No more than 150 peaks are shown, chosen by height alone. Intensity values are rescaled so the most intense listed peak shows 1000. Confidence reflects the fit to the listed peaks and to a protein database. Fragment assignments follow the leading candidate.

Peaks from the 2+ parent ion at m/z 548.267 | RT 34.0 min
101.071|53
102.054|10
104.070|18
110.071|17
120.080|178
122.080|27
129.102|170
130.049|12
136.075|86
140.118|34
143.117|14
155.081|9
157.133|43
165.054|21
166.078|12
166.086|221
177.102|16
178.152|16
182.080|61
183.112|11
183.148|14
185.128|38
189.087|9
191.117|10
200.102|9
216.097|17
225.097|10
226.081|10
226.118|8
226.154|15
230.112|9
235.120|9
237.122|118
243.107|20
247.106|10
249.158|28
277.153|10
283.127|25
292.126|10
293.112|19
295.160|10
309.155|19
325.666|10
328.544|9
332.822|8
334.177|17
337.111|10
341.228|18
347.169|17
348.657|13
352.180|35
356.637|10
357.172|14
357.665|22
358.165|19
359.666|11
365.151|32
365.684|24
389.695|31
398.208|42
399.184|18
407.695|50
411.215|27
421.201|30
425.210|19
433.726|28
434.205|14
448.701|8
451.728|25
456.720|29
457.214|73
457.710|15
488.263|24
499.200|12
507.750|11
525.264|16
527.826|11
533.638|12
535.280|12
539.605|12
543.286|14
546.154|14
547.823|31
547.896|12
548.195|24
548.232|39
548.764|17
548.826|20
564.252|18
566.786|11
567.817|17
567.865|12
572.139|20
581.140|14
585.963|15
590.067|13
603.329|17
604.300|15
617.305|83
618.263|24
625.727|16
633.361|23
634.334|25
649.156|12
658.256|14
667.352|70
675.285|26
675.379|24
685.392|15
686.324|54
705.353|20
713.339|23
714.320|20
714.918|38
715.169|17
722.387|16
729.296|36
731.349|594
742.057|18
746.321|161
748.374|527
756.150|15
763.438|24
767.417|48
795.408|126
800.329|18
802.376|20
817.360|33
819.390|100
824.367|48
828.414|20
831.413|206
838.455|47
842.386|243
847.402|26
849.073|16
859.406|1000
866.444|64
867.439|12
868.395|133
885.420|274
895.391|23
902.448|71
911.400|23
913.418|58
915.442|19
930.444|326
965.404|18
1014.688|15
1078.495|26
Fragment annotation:
m/z 101.071: immonium Q
m/z 102.054: immonium E
m/z 120.080: immonium F
m/z 157.133: a2
m/z 166.086: y1
m/z 185.128: b2
m/z 200.102: int. QA
m/z 237.122: y2
m/z 243.107: int. NQ
m/z 309.155: b5++
m/z 341.228: b3
m/z 347.169: y3-H2O
m/z 357.172: b6-H2O++
m/z 357.665: b6-NH3++
m/z 358.165: b6-NH3++ isotope
m/z 421.201: b7-H2O++
m/z 456.720: b8-H2O++
m/z 457.214: b8-NH3++
m/z 488.263: b4
m/z 617.305: b5
m/z 667.352: b6-CH4SO
m/z 713.339: b6-H2O
m/z 714.320: b6-NH3
m/z 731.349: b6
m/z 795.408: b7-CH4SO
m/z 831.413: a7
m/z 842.386: b7-NH3
m/z 847.402: y7-CH4SO
m/z 859.406: b7
m/z 866.444: b8-CH4SO
m/z 902.448: a8
m/z 911.400: y7
m/z 913.418: b8-NH3
m/z 930.444: b8
m/z 965.404: y8-NH3
Peptide call: LARM(ox)ENQAF (0.99)
Chemical formula: C46H74N14O15S | Cleavages seen: 7 of 8 | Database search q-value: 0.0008 | From protein: Translocating chain-associated membrane protein 2 (TRAM2, Q15035) | Observed mass: 1094.519 Da

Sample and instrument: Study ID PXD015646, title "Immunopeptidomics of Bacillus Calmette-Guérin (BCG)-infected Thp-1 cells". The study looks for mycobacterial peptides presented by HLA molecules on THP-1 macrophages infected with BCG, to find new tuberculosis vaccine antigens. HLA class I (W6/32) peptides were eluted from infected cells under several conditions (live or heat-killed BCG, with or without IFN-gamma plus anti-IL10, harvested at 1 or 7 days). Each sample was split into two HPLC fraction pools. Recorded for this sample: organism: Homo sapiens infected with Mycobacterium bovis BCG; strain: THP-1; material: macrophage-like cells (PMA-differentiated); treatment: infection with BCG-GFP; extract: HLA class I-bound peptides (W6/32 immunoprecipitation); fraction: pooled odd HPLC fractions. These are peptides measured without any protease digest. MS used: Orbitrap Fusion Lumos.